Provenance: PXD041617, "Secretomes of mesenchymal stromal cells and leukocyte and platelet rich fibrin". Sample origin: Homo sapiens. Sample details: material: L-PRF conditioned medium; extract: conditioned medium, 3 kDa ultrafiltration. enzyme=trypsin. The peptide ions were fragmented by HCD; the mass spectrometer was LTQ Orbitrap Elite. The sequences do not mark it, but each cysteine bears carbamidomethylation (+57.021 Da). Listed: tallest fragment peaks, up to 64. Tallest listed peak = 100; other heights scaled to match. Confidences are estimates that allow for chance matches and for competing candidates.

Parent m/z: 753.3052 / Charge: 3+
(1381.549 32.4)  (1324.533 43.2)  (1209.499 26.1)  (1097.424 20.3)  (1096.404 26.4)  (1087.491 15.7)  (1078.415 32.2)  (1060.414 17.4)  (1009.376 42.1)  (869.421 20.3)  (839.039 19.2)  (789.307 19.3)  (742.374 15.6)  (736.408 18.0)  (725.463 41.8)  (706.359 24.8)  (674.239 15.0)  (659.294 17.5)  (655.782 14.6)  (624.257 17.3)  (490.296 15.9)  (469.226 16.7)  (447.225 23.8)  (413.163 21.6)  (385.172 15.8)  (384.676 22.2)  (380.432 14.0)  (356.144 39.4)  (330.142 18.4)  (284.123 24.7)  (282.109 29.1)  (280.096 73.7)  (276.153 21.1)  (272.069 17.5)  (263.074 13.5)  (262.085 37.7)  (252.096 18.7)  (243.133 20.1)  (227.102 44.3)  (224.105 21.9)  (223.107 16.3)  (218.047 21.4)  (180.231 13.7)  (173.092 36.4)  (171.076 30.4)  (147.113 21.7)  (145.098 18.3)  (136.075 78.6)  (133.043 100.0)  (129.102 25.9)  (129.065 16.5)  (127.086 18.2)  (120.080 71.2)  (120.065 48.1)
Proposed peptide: ATFGCHDGYSLDGPEEIECT
Estimated confidence: 90%
Modified residues: only the fixed ones; Formula: C94H136N24O37S2; Calculated mass: 2256.8940 Da; Error: -0.1 ppm; Intensity explained: 51%; Cleavages seen: 9 of 19; Protein's organism: Homo sapiens; Measured neutral mass: 2256.894 Da; Stretches of unproven order: A1-T2, F3-D7, G8-Y9, P14-E18
Peak identities:
y1	120.065
Imm-F	120.080
Imm-C(cam)	133.043
Imm-Y	136.075
a2	145.098
b2	173.092
y2-H2O	262.085
y2	280.096
int. GPE	284.123
int. PEE	356.144
int. PEEI	469.226
b7	789.307
b9	1009.376
b10-H2O	1078.415
b10	1096.404
b11	1209.499
b12	1324.533
b13	1381.549